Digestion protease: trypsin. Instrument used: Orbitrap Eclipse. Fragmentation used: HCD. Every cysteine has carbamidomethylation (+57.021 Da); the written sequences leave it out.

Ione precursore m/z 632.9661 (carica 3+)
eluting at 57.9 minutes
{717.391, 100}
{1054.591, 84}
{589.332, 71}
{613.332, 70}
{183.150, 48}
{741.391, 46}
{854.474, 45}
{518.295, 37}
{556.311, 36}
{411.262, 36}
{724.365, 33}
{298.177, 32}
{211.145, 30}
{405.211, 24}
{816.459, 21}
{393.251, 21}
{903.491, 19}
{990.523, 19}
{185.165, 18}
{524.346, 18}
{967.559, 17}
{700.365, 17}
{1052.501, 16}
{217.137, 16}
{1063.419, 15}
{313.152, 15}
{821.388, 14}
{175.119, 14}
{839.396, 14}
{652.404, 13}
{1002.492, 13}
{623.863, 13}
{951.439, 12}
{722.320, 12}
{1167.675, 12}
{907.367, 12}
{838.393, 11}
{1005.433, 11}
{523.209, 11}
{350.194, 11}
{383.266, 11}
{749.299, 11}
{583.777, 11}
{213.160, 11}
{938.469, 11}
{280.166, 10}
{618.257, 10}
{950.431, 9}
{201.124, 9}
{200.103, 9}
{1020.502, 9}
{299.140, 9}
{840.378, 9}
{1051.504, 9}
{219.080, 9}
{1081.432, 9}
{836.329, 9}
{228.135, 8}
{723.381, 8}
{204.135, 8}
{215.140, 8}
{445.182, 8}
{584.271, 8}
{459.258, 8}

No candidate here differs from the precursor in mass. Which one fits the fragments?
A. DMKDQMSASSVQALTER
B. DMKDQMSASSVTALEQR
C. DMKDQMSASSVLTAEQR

A
The b and y ions that match come to 13 for A, 10 for B and 10 for C.

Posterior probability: 0.99
Peak identities: {"717.391": "y6", "589.332": "y5", "518.295": "y4", "405.211": "y3", "816.459": "y7", "903.491": "y8", "990.523": "y9", "700.365": "y6-NH3", "1063.419": "b10-H2O", "175.119": "y1", "907.367": "b8", "350.194": "y6-H2O²⁺", "749.299": "b6", "618.257": "b5", "219.080": "a2", "1081.432": "b10", "836.329": "b7", "445.182": "b8-H2O²⁺"}